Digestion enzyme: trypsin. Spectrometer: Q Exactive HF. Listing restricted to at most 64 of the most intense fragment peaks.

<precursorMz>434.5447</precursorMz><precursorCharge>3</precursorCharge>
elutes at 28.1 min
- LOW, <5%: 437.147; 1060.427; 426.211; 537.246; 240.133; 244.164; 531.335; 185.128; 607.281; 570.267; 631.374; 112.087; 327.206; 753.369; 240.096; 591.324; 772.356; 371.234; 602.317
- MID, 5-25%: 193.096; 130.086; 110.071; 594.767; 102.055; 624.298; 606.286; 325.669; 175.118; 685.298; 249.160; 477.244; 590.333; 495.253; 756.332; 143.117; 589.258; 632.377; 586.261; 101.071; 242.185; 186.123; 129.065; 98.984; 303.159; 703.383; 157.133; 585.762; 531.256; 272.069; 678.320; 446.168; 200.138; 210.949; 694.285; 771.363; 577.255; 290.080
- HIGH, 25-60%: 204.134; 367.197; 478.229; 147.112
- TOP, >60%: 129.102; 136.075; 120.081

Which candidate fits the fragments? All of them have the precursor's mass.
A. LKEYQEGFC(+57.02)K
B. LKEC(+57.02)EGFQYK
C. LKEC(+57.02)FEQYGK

Candidate C.

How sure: secure, 99%
Fragment matches: 101.071 = imm Q, 102.055 = imm E, 120.081 = imm F, 129.102 = y(1)-18, 130.086 = y(1)-17, 136.075 = imm Y, 147.112 = y(1), 186.123 = y(2)-18, 204.134 = y(2), 242.185 = b(2), 272.069 = internal EC(+57.02)-18, 290.080 = internal EC(+57.02), 367.197 = y(3), 371.234 = b(3), 437.147 = internal EC(+57.02)F, 477.244 = y(4)-18, 478.229 = y(4)-17, 495.253 = y(4), 531.256 = b(4), 585.762 = y(9)-18^2, 586.261 = y(9)-17^2, 594.767 = y(9)^2, 606.286 = y(5)-18, 607.281 = y(5)-17, 624.298 = y(5), 678.320 = b(5), 771.363 = y(6), 1060.427 = y(8)